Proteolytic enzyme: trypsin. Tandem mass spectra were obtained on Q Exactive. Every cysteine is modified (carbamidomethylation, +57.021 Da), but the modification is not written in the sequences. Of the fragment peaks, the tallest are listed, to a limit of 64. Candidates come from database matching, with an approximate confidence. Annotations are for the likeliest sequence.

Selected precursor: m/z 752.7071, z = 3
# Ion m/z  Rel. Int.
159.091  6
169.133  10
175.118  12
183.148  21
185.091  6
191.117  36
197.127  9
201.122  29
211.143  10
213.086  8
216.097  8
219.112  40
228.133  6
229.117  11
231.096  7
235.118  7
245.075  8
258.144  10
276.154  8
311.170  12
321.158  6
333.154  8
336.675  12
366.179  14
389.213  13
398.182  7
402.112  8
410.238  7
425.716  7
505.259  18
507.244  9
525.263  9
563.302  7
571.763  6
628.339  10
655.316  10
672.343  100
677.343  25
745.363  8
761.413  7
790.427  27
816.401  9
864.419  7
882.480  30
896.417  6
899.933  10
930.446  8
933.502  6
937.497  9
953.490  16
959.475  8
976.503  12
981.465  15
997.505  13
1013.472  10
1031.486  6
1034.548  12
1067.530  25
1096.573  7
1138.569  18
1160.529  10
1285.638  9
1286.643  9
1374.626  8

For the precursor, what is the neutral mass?
Taking the proton mass 1.00728 off the m/z and then multiplying by 3 gives 2255.099 Da.

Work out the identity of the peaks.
{"immonium W": 159.091, "y2-NH3": 258.144, "y5++": 336.675, "y3": 389.213, "internal PWN": 398.182, "b9-H2O++": 507.244, "b10-H2O++": 571.763, "y5-NH3": 655.316, "y5": 672.343, "b6": 745.363, "b7": 816.401, "y7": 882.480, "b8": 930.446, "y8": 997.505, "b9-H2O": 1013.472, "b9": 1031.486, "y9": 1096.573, "b10": 1160.529, "b12": 1374.626}

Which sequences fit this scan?
YSPHFLANTEVDPIPWNQK 99%

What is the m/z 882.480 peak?
It is y7 at m/z 882.480: the last 7 residues (PIPWNQK), charge 1+.

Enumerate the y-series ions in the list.
y3, y5, y7, y8 and y9.

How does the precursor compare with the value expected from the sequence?
The expected m/z is 752.7076, making the error -0.7 ppm.

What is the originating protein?
Adenosine deaminase (ADA, A0A671UZQ4), residues 175 to 193.